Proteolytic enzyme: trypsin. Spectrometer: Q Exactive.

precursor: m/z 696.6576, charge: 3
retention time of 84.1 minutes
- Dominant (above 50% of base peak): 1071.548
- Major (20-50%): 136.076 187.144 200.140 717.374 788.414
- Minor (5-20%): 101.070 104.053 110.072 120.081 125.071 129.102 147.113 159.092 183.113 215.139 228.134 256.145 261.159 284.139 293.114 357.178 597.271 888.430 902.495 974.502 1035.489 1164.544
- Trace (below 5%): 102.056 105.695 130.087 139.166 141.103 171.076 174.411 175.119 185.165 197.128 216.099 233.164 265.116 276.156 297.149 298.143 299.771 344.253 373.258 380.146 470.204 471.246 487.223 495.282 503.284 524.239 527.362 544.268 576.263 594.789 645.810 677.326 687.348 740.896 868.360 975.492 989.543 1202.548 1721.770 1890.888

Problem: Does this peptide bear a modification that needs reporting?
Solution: No, none.

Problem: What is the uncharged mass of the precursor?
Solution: 2086.951 Da. Working: subtract the proton mass 1.00728 from the m/z, then multiply by 3.

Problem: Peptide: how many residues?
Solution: The peptide is 17 residues long.

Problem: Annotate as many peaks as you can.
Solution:
- 147.113: y1 +K
- 276.156: y2 +E
- 503.284: y4 +NI
- 717.374: y6 +DV
- 788.414: y7 +A
- 974.502: y8 +W
- 1071.548: y9 +P
- 215.139: b2 +TI
- 129.102: y1-H2O
- 130.087: y1-NH3
- 197.128: b2-H2O
- 576.263: b5-H2O
- 187.144: a2
- 200.140: internal-NI-CO
- 228.134: internal-NI
- 256.145: internal-PW-CO
- 265.116: internal-YE-CO
- 284.139: internal-PW
- 293.114: internal-YE
- 357.178: internal-NIE
- 380.146: internal-TDY
- 470.204: internal-PWAD
- 102.056: immonium E
- 104.053: immonium M
- 136.076: immonium Y
- 159.092: immonium W

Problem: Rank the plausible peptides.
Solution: TITDYYEMPWADVNIEK (confidence 99%)